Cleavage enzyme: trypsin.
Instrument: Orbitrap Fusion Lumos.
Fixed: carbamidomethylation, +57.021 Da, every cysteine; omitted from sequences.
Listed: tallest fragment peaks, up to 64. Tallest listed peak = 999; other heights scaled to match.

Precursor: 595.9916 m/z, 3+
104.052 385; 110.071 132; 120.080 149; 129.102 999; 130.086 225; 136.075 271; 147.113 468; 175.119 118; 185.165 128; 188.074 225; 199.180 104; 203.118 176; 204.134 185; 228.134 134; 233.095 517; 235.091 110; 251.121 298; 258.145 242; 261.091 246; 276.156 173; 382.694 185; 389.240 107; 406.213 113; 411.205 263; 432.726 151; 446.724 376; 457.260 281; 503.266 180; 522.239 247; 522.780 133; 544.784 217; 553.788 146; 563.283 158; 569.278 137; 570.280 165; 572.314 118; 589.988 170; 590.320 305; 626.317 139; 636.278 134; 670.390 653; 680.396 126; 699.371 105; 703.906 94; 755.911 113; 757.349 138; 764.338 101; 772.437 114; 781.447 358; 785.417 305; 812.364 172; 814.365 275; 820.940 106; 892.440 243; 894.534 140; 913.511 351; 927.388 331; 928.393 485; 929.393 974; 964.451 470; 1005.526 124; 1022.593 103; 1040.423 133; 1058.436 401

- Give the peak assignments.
  y1-18 = 129.10, y1 = 147.11, b9^2 = 446.72, y6 = 781.45, parent-17^3 = 590.32, imm. Y = 136.08, b8^2 = 411.21, b9 = 892.44, y2-18 = 258.15, y1-17 = 130.09, b11-18^2 = 544.78, b7^2 = 382.69, b10^2 = 503.27, y2 = 276.16, parent-18^3 = 589.99, b11^2 = 553.79, y7 = 894.53, b12-18^2 = 626.32, imm. H = 110.07, y5 = 680.40, b10 = 1005.53, y15^3 = 572.31, y13^2 = 772.44, b14^2 = 755.91, y3 = 389.24, y14-17^2 = 820.94, b13^2 = 699.37, y9 = 1022.59, y12^2 = 703.91

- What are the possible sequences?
  AGNHRVEGALTYKIEK (confidence 99%)